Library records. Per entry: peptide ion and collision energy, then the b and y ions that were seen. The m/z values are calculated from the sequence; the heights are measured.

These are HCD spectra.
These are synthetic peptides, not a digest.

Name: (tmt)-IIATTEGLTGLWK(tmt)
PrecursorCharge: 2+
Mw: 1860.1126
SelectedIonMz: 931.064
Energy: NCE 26
343.254, 100% b1
376.276, 64% y1
456.338, 73% b2
527.375, 59% b3
562.355, 64% y2
628.423, 39% b4
675.439, 14% y3
729.471, 24% b5
732.461, 44% y4
759.940, 3% y12^2+
833.508, 51% y5
858.513, 54% b6
915.535, 21% b7
946.592, 12% y6
1003.614, 57% y7
1028.619, 37% b8
1129.667, 25% b9
1132.656, 23% y8
1186.688, 10% b10
1233.704, 29% y9
1299.772, 34% b11
1334.752, 36% y10
1405.789, 44% y11
1485.851, 14% b12
1518.873, 41% y12

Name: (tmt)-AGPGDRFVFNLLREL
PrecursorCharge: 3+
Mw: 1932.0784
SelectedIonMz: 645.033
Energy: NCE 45
120.081, 100% Imm-F
132.102, 10% y1
301.207, 31% b1
358.229, 51% b2
392.219, 25% b6^2+
417.246, 17% y3
465.753, 8% b7^2+
512.303, 18% b4
515.288, 19% b8^2+
530.330, 18% y4
588.822, 30% b9^2+
627.330, 57% b5
643.414, 10% y5
645.843, 80% b10^2+
653.885, 5% y10^2+
702.385, 15% b11^2+
757.457, 15% y6
758.927, 8% b12^2+
904.525, 36% y7
1003.594, 16% y8
1150.662, 17% y9

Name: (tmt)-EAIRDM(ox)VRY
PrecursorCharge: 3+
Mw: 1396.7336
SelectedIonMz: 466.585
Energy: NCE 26
407.735, 67% b5^2+
430.250, 100% b2
543.334, 33% b3
699.313, 33% y5

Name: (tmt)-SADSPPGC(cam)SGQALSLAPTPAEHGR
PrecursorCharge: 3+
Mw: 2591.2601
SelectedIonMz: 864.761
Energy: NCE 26
333.670, 1% y6^2+
369.199, 1% y3
432.720, 3% y8^2+
468.238, 2% y9^2+
503.266, 2% b3
568.296, 1% y11^2+
590.298, 7% b4
666.332, 4% y6
687.351, 1% b5
841.425, 2% b7
864.432, 100% y8
935.469, 10% y9
1001.456, 4% b8
1048.553, 4% y10
1088.488, 2% b9
1135.585, 7% y11
1145.509, 1% b10
1248.670, 3% y12
1273.568, 2% b11
1319.707, 1% y13
1344.605, 2% b12